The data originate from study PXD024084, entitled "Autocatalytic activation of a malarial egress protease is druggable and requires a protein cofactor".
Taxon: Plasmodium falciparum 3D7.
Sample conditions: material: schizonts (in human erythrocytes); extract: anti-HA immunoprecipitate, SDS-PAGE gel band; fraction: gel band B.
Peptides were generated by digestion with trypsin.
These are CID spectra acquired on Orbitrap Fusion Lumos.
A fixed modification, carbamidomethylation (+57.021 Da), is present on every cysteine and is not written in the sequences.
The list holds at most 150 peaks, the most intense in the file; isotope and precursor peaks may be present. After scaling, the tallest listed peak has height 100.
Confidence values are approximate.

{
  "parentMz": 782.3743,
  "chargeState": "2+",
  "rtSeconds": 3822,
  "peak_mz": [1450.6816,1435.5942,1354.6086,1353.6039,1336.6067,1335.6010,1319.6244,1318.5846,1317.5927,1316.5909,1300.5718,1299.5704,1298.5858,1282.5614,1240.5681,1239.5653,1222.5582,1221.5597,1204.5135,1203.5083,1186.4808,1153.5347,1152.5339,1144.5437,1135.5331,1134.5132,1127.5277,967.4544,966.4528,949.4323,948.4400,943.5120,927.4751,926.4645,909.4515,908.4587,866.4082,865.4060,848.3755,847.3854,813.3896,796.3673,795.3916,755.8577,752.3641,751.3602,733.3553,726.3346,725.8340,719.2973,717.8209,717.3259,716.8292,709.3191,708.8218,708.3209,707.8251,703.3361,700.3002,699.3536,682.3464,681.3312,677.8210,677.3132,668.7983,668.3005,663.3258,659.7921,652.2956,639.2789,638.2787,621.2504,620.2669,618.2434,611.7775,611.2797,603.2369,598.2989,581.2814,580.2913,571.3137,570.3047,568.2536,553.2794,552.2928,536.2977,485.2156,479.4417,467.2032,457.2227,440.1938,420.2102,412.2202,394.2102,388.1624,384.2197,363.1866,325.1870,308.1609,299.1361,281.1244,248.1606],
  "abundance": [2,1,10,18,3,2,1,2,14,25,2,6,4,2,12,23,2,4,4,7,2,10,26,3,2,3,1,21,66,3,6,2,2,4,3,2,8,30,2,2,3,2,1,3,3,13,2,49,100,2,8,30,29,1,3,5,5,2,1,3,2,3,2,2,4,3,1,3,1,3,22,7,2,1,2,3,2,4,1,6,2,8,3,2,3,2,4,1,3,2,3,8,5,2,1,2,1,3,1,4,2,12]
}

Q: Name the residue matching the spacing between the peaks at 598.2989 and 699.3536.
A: A difference of 101.0547 is observed; it matches threonine (T), residue mass 101.0477.

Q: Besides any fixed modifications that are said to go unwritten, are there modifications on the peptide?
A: Yes. The peptide carries the following: dioxidation on W9.

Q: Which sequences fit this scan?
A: LPNSWTNLW(diox)GDTK (fairly high)

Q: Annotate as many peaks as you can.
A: 248.1606 is y2, 281.1244 is int(PNS-H2O), 299.1361 is int(PNS), 308.1609 is b3-NH3, 325.1870 is b3, 363.1866 is y3, 388.1624 is int(NSW), 394.2102 is b4-H2O, 412.2202 is b4, 420.2102 is y4, 485.2156 is int(PNSW), 568.2536 is y9-NH3++, 570.3047 is a5, 580.2913 is b5-H2O, 598.2989 is b5, 611.2797 is y10-H2O++, 611.7775 is y10-H2O++ isotope, 620.2669 is y5-H2O, 621.2504 is y5-NH3, 638.2787 is y5, 639.2789 is y5 isotope, 668.3005 is y11-H2O++, 668.7983 is y11-NH3++, 677.3132 is y11++, 677.8210 is y11++ isotope, 681.3312 is b6-H2O, 699.3536 is b6, 716.8292 is y12-H2O++, 717.3259 is y12-NH3++, 725.8340 is y12++, 726.3346 is y12++ isotope, 733.3553 is y6-H2O, 751.3602 is y6, 752.3641 is y6 isotope, 796.3673 is b7-NH3, 813.3896 is b7, 848.3755 is y7-NH3, 865.4060 is y7, 866.4082 is y7 isotope, 908.4587 is b8-H2O, 909.4515 is b8-NH3, 948.4400 is y8-H2O, 966.4528 is y8, 967.4544 is y8 isotope, 1134.5132 is y9-H2O, 1144.5437 is b9, 1152.5339 is y9, 1153.5347 is y9 isotope, 1221.5597 is y10-H2O, 1222.5582 is y10-H2O isotope, 1239.5653 is y10, 1240.5681 is y10 isotope, 1298.5858 is b11-H2O, 1299.5704 is b11-NH3, 1300.5718 is b11-NH3 isotope, 1316.5909 is b11, 1317.5927 is b11 isotope, 1318.5846 is b11 2nd isotope, 1335.6010 is y11-H2O, 1336.6067 is y11-H2O isotope, 1353.6039 is y11, 1354.6086 is y11 isotope

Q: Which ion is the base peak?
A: At m/z 725.8340: y12++, corresponding to the last 12 residues (PNSWTNLWGDTK), charge 2+.

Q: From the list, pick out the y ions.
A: y2, y3, y4, y5, y6, y7, y8, y9, y10, y11 and y12.

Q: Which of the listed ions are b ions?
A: b3, b4, b5, b6, b7, b9 and b11.

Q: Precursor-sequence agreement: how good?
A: The m/z should be 782.3755 in theory, so the error is -1.6 ppm.